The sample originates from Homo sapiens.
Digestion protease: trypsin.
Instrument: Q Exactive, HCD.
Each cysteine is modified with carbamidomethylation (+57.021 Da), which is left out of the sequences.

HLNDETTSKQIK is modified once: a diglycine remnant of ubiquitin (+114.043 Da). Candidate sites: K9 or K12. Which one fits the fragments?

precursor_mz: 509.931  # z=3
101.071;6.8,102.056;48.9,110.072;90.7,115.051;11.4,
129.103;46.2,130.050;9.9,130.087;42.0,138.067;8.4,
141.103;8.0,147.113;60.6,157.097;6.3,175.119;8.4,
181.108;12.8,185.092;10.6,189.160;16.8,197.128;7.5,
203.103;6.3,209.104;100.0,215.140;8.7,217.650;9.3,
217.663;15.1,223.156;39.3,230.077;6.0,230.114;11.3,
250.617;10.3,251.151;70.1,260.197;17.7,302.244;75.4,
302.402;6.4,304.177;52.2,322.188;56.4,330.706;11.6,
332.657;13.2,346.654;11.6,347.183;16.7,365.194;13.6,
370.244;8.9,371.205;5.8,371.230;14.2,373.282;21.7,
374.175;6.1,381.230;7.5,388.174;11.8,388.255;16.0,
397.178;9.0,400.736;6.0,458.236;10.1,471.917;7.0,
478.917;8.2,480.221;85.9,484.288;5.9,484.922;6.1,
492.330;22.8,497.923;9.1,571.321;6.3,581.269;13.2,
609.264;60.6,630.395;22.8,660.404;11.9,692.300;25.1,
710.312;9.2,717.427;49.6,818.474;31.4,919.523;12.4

Assigned site K9: HLNDETTSK(gg)QIK. The evidence from y1 at 147.113, y2 at 260.197 and y3 at 388.255 fits K9 and not K12.

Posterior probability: 99%
Matched peaks: 110.072 imm H; 480.221 b4; 251.151 b2; 147.113 y1; 609.264 b5; 717.427 y5; 102.056 imm E; 129.103 y1-H2O; 130.087 y1-NH3; 223.156 a2; 818.474 y6; 692.300 b6-H2O; 630.395 y4; 260.197 y2; 347.183 b3-H2O; 388.255 y3; 371.230 y3-NH3; 365.194 b3; 581.269 a5; 919.523 y7; 346.654 b6-H2O^2+; 185.092 internal TT-H2O; 458.236 internal SK(gg)Q; 710.312 b6; 397.178 b7-H2O^2+; 370.244 y3-H2O; 101.071 imm Q; 203.103 internal TT; 571.321 internal SK(gg)QI; 400.736 y6-H2O^2+; 230.077 internal ND; 484.288 internal K(gg)QI; 371.205 internal K(gg)Q